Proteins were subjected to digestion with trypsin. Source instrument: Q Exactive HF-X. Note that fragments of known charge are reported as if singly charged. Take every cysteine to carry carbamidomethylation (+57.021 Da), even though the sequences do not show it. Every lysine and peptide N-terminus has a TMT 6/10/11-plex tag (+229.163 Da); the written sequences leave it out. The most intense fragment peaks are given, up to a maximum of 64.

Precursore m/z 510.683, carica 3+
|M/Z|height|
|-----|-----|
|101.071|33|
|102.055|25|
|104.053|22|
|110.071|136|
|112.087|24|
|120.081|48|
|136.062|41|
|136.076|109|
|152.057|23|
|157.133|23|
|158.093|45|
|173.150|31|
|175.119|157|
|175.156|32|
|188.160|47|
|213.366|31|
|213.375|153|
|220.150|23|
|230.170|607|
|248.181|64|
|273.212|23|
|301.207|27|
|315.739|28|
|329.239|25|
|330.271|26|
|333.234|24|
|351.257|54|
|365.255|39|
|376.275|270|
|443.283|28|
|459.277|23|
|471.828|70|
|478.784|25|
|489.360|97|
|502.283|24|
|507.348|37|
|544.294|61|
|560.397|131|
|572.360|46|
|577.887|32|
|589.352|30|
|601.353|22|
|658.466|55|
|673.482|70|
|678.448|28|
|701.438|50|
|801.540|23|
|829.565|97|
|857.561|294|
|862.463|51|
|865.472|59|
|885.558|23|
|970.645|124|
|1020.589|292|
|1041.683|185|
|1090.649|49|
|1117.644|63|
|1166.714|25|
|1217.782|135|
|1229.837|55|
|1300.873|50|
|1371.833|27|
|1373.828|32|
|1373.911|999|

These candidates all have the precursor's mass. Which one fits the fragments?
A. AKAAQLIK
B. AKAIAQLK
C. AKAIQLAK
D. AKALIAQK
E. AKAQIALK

Answer E: AKAQIALK. b and y ions matched to peaks: 9 for A, 9 for B, 9 for C, 7 for D and 13 for E.

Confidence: secure
Interpreted peaks: 376.28 y1, 489.36 y2, 560.40 y3, 673.48 y4, 801.54 y5, 1229.84 y7, 301.21 b1, 658.47 b2, 365.26 b3++, 857.56 b4, 970.65 b5, 1041.68 b6, 577.89 b7++, 273.21 a1, 829.57 a4, 101.07 immonium Q, 230.17 cleaved tag